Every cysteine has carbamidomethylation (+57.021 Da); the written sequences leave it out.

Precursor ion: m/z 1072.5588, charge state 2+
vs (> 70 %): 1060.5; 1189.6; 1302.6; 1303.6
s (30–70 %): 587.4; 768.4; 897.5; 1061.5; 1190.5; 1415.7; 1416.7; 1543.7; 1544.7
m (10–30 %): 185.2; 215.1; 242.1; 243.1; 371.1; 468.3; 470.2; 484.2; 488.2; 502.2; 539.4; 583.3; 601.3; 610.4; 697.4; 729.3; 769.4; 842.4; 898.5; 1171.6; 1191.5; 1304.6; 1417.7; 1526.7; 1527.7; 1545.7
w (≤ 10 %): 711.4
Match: LEGSDVQLLEYEASAAGLIR[Label:13C(6)15N(4)] (prob. 99%)
Formula: C87[13C]6H152N20[15N]4O33
Calculated mass: 2143.1036 Da
Precursor error: -0.3 ppm
Bonds covered: 14 of 19
Protein match: Dipeptidyl peptidase 3 (DPP3, Q9NY33)
Position in protein: 679-698
Protein's organism: Homo sapiens
Neutral mass: 2143.103 Da
Identified fragments: [(185.2, "y_1"), (215.1, "a_2"), (243.1, "b_2"), (468.3, "y_4"), (484.2, "b_5-18"), (502.2, "b_5"), (539.4, "y_5"), (583.3, "b_6-18"), (601.3, "b_6"), (610.4, "y_6"), (697.4, "y_7"), (711.4, "b_7-18"), (729.3, "b_7"), (768.4, "y_8"), (769.4, "y_8 M+1"), (842.4, "b_8"), (897.5, "y_9"), (898.5, "y_9 M+1"), (1060.5, "y_10"), (1061.5, "y_10 M+1"), (1171.6, "y_11-18"), (1189.6, "y_11"), (1190.5, "y_11 M+1"), (1302.6, "y_12"), (1303.6, "y_12 M+1"), (1415.7, "y_13"), (1416.7, "y_13 M+1"), (1526.7, "y_14-17"), (1527.7, "y_14-17 M+1"), (1543.7, "y_14"), (1544.7, "y_14 M+1")]

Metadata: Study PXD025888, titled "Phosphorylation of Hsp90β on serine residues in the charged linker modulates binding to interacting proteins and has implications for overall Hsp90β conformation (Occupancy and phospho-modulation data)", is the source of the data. The sample comes from Homo sapiens. The peptides were measured on Orbitrap Fusion. Fragment m/z values are accurate only to about 0.5.